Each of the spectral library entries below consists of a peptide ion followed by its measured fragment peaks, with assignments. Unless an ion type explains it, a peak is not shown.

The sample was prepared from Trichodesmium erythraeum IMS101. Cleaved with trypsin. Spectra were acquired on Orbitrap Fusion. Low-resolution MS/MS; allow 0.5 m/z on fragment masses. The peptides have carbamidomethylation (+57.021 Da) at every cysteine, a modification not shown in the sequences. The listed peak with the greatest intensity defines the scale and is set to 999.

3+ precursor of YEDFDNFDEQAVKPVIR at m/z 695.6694
136.1 -> 999 (Y immonium)
157.1 -> 72 (y1-H2O)
175.0 -> 167 (y1)
265.1 -> 682 (a2)
288.2 -> 89 (y2)
293.1 -> 189 (b2)
408.2 -> 182 (b3)
484.3 -> 907 (y4)
485.2 -> 181 (y4 M+1)
520.3 -> 84 (y9++)
577.8 -> 138 (y10++)
612.4 -> 546 (y5)
613.4 -> 125 (y5 M+1)
651.3 -> 91 (y11++)
708.8 -> 115 (y12++)
711.4 -> 447 (y6)
712.4 -> 100 (y6 M+1)
765.8 -> 104 (y13++)
782.5 -> 537 (y7)
783.5 -> 219 (y7 M+1)
839.4 -> 128 (y14++)
896.9 -> 127 (y15++)
910.5 -> 272 (y8)
911.6 -> 121 (y8 M+1)
1022.5 -> 76 (y9-NH3)
1039.6 -> 221 (y9)
1040.6 -> 127 (y9 M+1)
1137.5 -> 73 (y10-NH3)
1154.6 -> 411 (y10)
1155.5 -> 173 (y10 M+1)
1301.6 -> 80 (y11)
Probability: 99%

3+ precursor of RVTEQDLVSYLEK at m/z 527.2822
136.1 -> 521 (Y immonium)
147.0 -> 142 (y1)
256.1 -> 134 (b2)
258.2 -> 112 (y2-H2O)
276.2 -> 138 (y2)
339.2 -> 120 (b3-H2O)
389.2 -> 145 (y3)
486.2 -> 180 (b4)
639.3 -> 281 (y5)
640.3 -> 120 (y5 M+1)
662.8 -> 118 (y11++)
712.4 -> 124 (y12++)
729.3 -> 999 (b6)
730.3 -> 175 (b6 M+1)
738.4 -> 326 (y6)
739.3 -> 180 (y6 M+1)
842.4 -> 159 (b7)
Probability: 99%